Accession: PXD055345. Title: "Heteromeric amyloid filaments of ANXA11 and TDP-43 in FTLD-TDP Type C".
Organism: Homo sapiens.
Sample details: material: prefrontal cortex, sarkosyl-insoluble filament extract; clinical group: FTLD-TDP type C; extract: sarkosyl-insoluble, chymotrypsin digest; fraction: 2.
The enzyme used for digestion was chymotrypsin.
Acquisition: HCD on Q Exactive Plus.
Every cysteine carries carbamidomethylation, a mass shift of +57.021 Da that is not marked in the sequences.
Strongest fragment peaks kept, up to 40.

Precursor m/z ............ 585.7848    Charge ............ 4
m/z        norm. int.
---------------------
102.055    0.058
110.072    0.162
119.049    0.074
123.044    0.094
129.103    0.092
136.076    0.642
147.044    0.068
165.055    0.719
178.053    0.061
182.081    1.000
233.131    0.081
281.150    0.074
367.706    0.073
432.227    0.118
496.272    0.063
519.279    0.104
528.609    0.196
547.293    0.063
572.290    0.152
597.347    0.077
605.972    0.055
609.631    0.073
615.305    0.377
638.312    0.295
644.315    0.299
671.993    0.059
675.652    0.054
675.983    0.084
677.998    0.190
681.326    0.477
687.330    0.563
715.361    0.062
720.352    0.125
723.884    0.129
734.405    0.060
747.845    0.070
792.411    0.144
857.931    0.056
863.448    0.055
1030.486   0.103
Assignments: 182.081 y1, 136.076 Y immonium, 687.330 b17^3, 615.305 b15^3, 644.315 b16^3, 528.609 b13^3, 110.072 H immonium, 572.290 b14^3, 792.411 b13^2, 723.884 b12^2, 720.352 b18^3, 432.227 b7^2, 1030.486 b17^2, 597.347 b5, 281.150 y2, 367.706 b6^2, 496.272 b8^2, 734.405 b6, 102.055 E immonium, 857.931 b14^2, 863.448 b7
Plausible peptides:
1. RVQVNHEKNQNVHMESEVY | almost certain, 99%
Modified residues: none; Chemical formula: C98H154N32O33S; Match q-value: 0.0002; Taxon: Homo sapiens; Precursor neutral mass: 2339.110 Da